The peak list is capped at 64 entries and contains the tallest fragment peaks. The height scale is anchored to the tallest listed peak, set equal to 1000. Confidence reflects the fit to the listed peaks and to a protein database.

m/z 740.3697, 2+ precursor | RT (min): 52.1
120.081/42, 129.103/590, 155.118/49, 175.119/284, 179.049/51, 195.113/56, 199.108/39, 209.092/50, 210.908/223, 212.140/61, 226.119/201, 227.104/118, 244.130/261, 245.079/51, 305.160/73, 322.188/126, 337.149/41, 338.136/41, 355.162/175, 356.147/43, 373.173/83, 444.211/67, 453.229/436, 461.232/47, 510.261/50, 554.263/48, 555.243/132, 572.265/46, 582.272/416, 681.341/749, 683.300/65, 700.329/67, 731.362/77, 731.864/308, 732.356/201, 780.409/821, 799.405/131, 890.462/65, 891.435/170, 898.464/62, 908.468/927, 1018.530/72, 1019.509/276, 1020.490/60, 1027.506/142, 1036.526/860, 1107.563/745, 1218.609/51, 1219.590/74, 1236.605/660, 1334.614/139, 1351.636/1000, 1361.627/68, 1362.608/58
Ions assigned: 175.119 (y1), 322.188 (y2), 453.229 (y3), 582.272 (y4), 681.341 (y5), 780.409 (y6), 908.468 (y7), 1036.526 (y8), 1107.563 (y9), 1236.605 (y10), 1351.636 (y11), 244.130 (b2), 373.173 (b3), 444.211 (b4), 572.265 (b5), 700.329 (b6), 898.464 (b8), 1027.506 (b9), 305.160 (y2-NH3), 890.462 (y7-H2O), 891.435 (y7-NH3), 1019.509 (y8-NH3), 1219.590 (y10-NH3), 1334.614 (y11-NH3), 226.119 (b2-H2O), 227.104 (b2-NH3), 355.162 (b3-H2O), 356.147 (b3-NH3), 554.263 (b5-H2O), 555.243 (b5-NH3), 683.300 (b6-NH3), 731.362 (parent-H2O 2+), 245.079 (int(DE)), 120.081 (imm F)
Assignment: KDEAQQVVEMFR 99%
PTMs: none; Elemental formula: C63H102N18O21S; Monoisotopic mass: 1478.7188 Da; Precursor error: +4.1 ppm; Cleavages seen: 11 of 11; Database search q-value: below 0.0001

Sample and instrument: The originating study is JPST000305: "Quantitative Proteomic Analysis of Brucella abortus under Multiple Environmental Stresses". The sample was obtained from Brucella abortus. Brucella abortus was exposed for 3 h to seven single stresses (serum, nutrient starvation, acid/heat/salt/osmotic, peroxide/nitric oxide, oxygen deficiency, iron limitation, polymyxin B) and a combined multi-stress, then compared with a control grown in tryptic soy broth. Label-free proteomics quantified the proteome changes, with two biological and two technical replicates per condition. Experimental condition: strain: 104-M; material: cells. Protease for the digest: trypsin. The mass spectrometer was Q Exactive.